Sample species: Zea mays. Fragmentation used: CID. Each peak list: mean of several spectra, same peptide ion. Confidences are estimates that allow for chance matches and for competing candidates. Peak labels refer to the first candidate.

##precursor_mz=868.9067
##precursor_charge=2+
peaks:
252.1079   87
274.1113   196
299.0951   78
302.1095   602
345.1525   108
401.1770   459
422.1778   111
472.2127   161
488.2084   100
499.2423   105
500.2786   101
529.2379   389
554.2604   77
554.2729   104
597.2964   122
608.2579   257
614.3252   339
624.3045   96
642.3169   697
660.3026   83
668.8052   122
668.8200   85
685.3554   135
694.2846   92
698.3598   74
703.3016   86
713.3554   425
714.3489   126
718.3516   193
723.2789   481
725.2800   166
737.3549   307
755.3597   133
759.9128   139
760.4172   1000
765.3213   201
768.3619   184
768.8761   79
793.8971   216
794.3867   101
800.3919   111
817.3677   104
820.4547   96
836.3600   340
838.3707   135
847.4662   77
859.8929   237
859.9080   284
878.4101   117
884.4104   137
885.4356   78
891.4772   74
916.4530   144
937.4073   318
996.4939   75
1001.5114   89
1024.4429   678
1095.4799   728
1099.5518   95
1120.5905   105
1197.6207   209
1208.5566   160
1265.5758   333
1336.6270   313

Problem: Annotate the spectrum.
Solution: 1095.4799 (y9); 642.3169 (b6); 1024.4429 (y8); 302.1095 (b2); 723.2789 (y5); 401.1770 (b3); 713.3554 (b7); 529.2379 (b5); 836.3600 (y6); 614.3252 (a6); 1265.5758 (y11); 937.4073 (y7); 1336.6270 (y12); 859.9080 (precursor-H2O^2); 608.2579 (y4); 274.1113 (a2); 718.3516 (y13^2); 472.2127 (b4); 1208.5566 (y10); 685.3554 (a7); 714.3489 (b7 isotope); 422.1778 (y3); 800.3919 (b8); 624.3045 (b6-H2O); 668.8200 (y12^2); 660.3026 (y12-NH3^2); 996.4939 (b10-H2O)

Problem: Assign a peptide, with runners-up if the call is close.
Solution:
1. DWVAGLASTLDWC(cam)SR | confident